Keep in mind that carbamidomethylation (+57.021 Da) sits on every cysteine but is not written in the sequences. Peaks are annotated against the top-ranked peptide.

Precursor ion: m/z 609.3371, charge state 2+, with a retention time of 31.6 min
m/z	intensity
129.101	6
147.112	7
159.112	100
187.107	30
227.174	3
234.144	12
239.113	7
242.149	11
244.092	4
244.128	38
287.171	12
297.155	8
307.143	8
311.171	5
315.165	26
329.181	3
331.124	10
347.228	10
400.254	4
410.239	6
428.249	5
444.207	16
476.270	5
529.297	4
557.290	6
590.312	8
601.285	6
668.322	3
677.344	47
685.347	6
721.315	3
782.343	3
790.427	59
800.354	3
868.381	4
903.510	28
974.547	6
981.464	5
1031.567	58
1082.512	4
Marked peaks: 159.11 a2, 790.43 y7, 1031.57 y10, 677.34 y6, 244.13 b3, 187.11 b2, 903.51 y8, 315.17 b4, 444.21 internal LSNE, 287.17 a4, 234.14 y2, 242.15 internal GAI, 347.23 y3, 331.12 internal SNE, 297.16 b4-H2O, 590.31 y5, 147.11 y1, 974.55 y9, 129.10 y1-H2O, 410.24 b5-H2O, 476.27 y4, 428.25 b5, 400.25 a5, 244.09 internal NE, 227.17 internal IL
Leading candidate: SVGAILSNEISK (prob. 99%)
Mods: none; Elemental formula: C52H92N14O19; Calculated monoisotopic mass: 1216.6663 Da; Mass error: -5.5 ppm; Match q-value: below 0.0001; Protein's organism: Flavobacterium johnsoniae; Residues the ladder does not order: S1-V2

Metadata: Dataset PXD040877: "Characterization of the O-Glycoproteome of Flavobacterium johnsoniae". Sample origin: Flavobacterium johnsoniae UW101. Conditions of this sample: strain: UW101; material: soluble fraction; extract: SDS-PAGE gel bands, trypsin digest. Proteolysis was carried out with trypsin. The instrument was Orbitrap Fusion Lumos.